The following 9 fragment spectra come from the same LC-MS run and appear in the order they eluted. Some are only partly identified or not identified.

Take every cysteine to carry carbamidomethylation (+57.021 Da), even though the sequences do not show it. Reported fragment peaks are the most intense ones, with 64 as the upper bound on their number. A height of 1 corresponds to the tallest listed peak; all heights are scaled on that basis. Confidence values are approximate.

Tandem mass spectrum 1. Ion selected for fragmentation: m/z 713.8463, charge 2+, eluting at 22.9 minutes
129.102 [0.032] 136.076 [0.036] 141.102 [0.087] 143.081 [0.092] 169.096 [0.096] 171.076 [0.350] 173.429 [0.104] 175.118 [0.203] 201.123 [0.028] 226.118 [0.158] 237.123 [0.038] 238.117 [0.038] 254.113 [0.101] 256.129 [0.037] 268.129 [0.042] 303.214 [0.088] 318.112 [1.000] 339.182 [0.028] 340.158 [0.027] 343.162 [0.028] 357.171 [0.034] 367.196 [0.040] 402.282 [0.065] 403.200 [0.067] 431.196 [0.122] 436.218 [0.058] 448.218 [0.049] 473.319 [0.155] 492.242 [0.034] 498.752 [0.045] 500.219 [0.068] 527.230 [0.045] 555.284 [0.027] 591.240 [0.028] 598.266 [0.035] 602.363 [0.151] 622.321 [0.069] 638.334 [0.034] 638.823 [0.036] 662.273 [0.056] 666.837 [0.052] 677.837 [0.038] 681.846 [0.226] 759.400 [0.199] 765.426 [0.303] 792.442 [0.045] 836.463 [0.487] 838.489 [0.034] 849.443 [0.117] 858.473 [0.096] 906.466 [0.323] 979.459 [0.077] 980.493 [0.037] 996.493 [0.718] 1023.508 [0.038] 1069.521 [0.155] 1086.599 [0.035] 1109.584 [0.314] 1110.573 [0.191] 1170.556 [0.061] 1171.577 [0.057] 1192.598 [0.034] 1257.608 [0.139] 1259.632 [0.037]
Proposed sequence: [Delta:H(2)C(2)]-SGM[Oxidation]LCAYEAVKR
Certainty: 90%
What each peak is: 175.118 = y1; 303.214 = y2; 402.282 = y3; 473.319 = y4; 602.363 = y5; 765.426 = y6; 836.463 = y7; 996.493 = y8; 498.752 = y8^2+; 1109.584 = y9; 171.076 = b2; 318.112 = b3; 431.196 = b4; 979.459 = y8-17; 254.113 = b3-64; 367.196 = b4-64; 527.230 = b5-64; 598.266 = b6-64; 143.081 = a2; 403.200 = a4; 681.846 = parent-64^2+; 136.076 = imm(Y)

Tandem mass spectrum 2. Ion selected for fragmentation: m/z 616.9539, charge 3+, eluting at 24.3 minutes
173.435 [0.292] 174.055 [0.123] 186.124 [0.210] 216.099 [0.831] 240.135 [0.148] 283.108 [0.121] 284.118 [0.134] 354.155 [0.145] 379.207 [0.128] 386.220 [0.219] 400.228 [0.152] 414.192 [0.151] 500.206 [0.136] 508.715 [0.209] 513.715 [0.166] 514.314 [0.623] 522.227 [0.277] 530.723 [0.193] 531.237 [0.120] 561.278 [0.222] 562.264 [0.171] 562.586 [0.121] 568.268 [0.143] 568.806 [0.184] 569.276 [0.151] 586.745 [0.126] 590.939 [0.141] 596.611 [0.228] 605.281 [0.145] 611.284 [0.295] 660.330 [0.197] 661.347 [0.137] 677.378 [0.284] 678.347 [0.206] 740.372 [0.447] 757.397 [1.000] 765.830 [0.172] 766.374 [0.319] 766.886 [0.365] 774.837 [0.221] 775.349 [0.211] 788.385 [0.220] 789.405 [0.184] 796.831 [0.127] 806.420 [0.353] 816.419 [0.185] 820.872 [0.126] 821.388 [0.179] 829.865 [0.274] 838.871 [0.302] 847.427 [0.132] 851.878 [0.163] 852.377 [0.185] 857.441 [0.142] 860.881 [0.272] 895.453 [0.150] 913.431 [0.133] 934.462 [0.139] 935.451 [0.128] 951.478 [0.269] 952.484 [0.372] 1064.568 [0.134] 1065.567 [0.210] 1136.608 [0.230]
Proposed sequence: KGDIIFDTDEYPNRK with a calcium ion in place of two protons (+37.947 Da) (unlocalised)
Certainty: 90%
What each peak is: 514.314 = y4; 677.378 = y5; 806.420 = y6; 530.723 = y8^2+; 860.881 = y14^2+; 186.124 = b2; 522.227 = b9^2+; 586.745 = b10^2+; 851.878 = b14^2+; 400.228 = y3-17; 852.377 = y14-17^2+; 513.715 = b9-17^2+; 611.284 = parent-17^3+

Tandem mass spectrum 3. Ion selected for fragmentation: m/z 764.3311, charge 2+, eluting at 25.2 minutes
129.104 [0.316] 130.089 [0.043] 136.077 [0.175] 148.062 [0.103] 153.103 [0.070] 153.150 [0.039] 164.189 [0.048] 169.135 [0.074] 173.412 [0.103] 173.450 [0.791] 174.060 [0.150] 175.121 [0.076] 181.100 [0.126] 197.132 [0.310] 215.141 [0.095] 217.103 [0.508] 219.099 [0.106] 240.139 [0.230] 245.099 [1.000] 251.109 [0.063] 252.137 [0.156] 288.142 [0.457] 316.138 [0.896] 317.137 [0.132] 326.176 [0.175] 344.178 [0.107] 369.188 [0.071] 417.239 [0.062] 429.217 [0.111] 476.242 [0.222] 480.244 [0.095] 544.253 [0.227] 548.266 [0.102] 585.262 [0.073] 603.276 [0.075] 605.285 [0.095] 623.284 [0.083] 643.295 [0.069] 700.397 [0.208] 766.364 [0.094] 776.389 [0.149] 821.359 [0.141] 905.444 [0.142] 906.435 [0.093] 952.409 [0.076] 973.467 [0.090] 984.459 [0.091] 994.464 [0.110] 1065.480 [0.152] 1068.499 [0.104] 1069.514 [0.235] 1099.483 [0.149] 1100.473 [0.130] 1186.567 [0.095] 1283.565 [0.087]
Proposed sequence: [Delta:H(2)C(2)]-M[Oxidation]AALDYSEEKEAE
Certainty: 90%
What each peak is: 148.062 = y1; 219.099 = y2; 476.242 = y4; 605.285 = y5; 821.359 = y7; 1283.565 = y11; 174.060 = b1; 245.099 = b2; 316.138 = b3; 429.217 = b4; 544.253 = b5; 181.100 = b2-64; 252.137 = b3-64; 217.103 = a2; 288.142 = a3; 136.077 = imm(Y)

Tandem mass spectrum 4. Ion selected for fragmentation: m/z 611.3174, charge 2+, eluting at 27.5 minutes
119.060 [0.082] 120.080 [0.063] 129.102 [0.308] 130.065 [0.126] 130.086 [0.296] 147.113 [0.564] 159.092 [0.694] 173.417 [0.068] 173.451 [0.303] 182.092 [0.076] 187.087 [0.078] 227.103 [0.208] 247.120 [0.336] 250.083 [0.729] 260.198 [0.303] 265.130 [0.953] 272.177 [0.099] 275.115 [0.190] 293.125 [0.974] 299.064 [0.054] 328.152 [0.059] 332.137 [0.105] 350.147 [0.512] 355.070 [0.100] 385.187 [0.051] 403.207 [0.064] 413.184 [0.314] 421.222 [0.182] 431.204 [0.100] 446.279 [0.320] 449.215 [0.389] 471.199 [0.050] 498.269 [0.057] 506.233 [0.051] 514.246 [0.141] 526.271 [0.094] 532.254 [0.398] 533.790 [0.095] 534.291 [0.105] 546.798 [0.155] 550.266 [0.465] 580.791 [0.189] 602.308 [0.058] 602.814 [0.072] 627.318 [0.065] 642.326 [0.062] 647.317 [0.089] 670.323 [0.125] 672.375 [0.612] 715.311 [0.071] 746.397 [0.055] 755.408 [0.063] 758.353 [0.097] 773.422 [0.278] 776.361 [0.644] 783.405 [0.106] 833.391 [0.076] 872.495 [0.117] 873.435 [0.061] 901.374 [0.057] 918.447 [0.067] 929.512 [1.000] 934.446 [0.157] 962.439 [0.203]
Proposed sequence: [Delta:H(2)C(2)]-EHGVTPEWIK
Certainty: 85%
What each peak is: 147.113 = y1; 260.198 = y2; 446.279 = y3; 672.375 = y5; 773.422 = y6; 872.495 = y7; 929.512 = y8; 533.790 = y9^2+; 293.125 = b2; 350.147 = b3; 449.215 = b4; 550.266 = b5; 647.317 = b6; 776.361 = b7; 962.439 = b8; 129.102 = y1-18; 130.086 = y1-17; 755.408 = y6-18; 275.115 = b2-18; 332.137 = b3-18; 431.204 = b4-18; 532.254 = b5-18; 758.353 = b7-18; 265.130 = a2; 421.222 = a4; 934.446 = a8; 602.308 = parent-18^2+; 227.103 = int. PE; 328.152 = int. TPE; 413.184 = int. PEW; 526.271 = int. PEWI; 159.092 = imm(W); 534.291 = y9^2+ 13C; 602.814 = parent-18^2+ 13C

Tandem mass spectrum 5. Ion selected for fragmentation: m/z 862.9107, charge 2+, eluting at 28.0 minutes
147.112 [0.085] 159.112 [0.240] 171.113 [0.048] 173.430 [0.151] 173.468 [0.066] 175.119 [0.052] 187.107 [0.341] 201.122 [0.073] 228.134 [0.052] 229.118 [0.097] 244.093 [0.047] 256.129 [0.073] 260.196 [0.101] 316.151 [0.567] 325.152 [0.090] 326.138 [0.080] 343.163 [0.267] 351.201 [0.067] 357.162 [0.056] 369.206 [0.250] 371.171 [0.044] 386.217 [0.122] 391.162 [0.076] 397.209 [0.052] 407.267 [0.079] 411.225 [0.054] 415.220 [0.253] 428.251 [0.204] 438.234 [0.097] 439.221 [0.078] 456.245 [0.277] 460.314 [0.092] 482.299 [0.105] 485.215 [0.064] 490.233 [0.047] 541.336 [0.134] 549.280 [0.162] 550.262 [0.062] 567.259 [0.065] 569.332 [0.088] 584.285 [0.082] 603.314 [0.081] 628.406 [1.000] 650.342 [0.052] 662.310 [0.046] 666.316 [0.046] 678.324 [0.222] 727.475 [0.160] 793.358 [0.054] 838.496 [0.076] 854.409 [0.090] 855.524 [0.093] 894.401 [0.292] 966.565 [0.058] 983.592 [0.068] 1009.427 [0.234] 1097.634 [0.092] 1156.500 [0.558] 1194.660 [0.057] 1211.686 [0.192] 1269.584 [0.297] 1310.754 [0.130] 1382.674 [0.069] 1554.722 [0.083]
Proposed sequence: [Acetyl]-KGDIIFDTDEYPNR
Certainty: 90%
What each peak is: 175.119 = y1; 386.217 = y3; 549.280 = y4; 678.324 = y5; 793.358 = y6; 894.401 = y7; 1009.427 = y8; 1156.500 = y9; 1269.584 = y10; 1382.674 = y11; 1554.722 = y13; 171.113 = b1; 228.134 = b2; 343.163 = b3; 456.245 = b4; 569.332 = b5; 325.152 = b3-18; 326.138 = b3-17; 438.234 = b4-18; 439.221 = b4-17; 428.251 = a4; 541.336 = a5; 854.409 = parent-17^2+

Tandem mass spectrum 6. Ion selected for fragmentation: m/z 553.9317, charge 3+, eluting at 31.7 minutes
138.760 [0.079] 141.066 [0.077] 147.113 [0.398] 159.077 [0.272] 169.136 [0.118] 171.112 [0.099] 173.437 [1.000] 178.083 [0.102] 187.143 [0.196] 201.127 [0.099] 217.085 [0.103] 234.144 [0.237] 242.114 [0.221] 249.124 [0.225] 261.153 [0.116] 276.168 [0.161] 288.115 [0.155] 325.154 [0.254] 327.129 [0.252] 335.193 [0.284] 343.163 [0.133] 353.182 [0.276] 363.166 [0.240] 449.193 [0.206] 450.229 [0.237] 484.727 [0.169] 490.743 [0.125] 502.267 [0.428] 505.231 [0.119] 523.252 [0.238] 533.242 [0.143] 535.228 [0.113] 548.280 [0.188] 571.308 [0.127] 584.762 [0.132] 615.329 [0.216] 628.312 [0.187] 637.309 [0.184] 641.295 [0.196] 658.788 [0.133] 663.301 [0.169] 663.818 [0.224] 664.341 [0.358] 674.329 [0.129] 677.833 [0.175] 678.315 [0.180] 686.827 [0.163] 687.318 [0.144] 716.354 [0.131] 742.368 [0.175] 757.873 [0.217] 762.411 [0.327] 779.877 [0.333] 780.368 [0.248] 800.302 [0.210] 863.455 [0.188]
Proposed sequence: TGEVVEFPVTLDTSK and a calcium ion in place of two protons (+37.947 Da), position not fixed by the fragments
Certainty: 90%
What each peak is: 147.113 = y1; 234.144 = y2; 335.193 = y3; 664.341 = y6; 637.309 = y11^2+; 686.827 = y12^2+; 779.877 = y14^2+; 159.077 = b2; 288.115 = b3; 800.302 = b7; 677.833 = y12-18^2+; 678.315 = y12-17^2+; 742.368 = y13-18^2+; 141.066 = b2-18

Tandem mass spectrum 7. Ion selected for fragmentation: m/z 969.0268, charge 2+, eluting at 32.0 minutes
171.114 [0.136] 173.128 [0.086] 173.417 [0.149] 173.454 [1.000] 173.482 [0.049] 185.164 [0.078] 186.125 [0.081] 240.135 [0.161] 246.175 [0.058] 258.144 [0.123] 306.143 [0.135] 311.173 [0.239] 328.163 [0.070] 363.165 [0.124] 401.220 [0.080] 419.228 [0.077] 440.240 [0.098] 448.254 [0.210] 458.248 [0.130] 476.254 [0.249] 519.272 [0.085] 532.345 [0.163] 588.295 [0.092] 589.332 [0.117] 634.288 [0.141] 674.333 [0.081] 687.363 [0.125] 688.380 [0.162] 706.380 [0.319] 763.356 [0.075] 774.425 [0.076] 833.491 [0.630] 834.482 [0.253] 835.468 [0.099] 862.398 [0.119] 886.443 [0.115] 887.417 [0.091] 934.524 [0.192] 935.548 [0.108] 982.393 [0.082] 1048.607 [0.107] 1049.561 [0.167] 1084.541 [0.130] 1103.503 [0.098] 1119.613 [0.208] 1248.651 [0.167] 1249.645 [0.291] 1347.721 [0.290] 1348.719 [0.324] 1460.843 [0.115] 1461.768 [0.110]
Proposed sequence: GISAFIVEAN[Deamidated]TPGFSIGKK
Certainty: 65%
Other possibilities: GISAFIVEANTPGFSIGKK as its M+1 isotope (30%)
What each peak is for the first candidate: 532.345 = y5; 833.491 = y8; 934.524 = y9; 1049.561 = y10; 1249.645 = y12; 1348.719 = y13; 1461.768 = y14; 171.114 = b2; 258.144 = b3; 476.254 = b5; 589.332 = b6; 240.135 = b3-18; 311.173 = b4-18; 458.248 = b5-18; 448.254 = a5; 306.143 = int. SAF; 419.228 = int. ISAF

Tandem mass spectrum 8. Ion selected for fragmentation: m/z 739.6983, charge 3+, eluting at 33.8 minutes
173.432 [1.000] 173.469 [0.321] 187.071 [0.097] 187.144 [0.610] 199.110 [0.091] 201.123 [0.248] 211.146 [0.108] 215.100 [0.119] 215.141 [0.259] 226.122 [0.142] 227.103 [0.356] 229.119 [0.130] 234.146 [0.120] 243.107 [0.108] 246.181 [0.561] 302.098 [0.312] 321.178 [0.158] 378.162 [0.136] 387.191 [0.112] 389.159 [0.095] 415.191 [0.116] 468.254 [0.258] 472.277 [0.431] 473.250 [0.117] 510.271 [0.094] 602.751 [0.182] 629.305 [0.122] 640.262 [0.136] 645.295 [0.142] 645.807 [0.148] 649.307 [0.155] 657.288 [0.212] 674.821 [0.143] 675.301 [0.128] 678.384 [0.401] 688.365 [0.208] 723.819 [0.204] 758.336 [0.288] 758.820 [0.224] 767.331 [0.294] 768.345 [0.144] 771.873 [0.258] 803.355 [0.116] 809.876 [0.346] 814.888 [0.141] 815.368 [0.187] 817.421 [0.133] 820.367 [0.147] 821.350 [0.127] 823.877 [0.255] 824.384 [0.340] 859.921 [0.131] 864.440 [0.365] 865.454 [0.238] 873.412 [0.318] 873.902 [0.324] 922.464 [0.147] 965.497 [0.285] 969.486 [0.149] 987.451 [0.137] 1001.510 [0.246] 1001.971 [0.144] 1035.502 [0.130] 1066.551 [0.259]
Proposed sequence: ADDLFIPEHQLESIVPEVK and a calcium ion in place of two protons (+37.947 Da), position not fixed by the fragments
Certainty: 45%
Other possibilities: ADDLFLPEHQLESIVPEVK, carrying a calcium ion in place of two protons (+37.947 Da) at an undetermined site (45%)
What each peak is for the first candidate: 246.181 = y2; 472.277 = y4; 771.873 = y13^2+; 187.071 = b2; 302.098 = b3; 602.751 = b10^2+; 723.819 = b12^2+; 767.331 = b13^2+; 823.877 = b14^2+; 873.412 = b15^2+; 758.820 = b13-17^2+; 824.384 = b14^2+ 13C

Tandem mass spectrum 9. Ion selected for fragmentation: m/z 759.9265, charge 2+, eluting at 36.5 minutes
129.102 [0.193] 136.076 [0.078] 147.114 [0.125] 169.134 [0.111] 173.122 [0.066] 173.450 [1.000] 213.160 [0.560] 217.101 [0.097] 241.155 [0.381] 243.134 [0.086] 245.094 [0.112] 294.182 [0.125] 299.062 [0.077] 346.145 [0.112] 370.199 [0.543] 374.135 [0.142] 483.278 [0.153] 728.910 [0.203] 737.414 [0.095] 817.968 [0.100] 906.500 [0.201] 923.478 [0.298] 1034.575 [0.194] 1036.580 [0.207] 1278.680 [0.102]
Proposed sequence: [Delta:H(2)C(2)]-TIEIIGEYSNILK
Certainty: 80%
What each peak is: 147.114 = y1; 737.414 = y6; 923.478 = y8; 1036.580 = y9; 1278.680 = y11; 241.155 = b2; 370.199 = b3; 483.278 = b4; 129.102 = y1-18; 213.160 = a2; 243.134 = int. IE; 136.076 = imm(Y)

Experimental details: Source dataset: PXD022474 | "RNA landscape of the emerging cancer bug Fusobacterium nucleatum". Source species: Fusobacterium nucleatum subsp. nucleatum ATCC 23726. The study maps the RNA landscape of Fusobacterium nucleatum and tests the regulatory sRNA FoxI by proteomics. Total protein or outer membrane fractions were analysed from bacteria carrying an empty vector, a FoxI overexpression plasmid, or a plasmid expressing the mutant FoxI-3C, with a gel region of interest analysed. Conditions of this sample: strain: ATCC 23726. For digestion, trypsin was used. MS instrument: Orbitrap Fusion | fragmentation: HCD.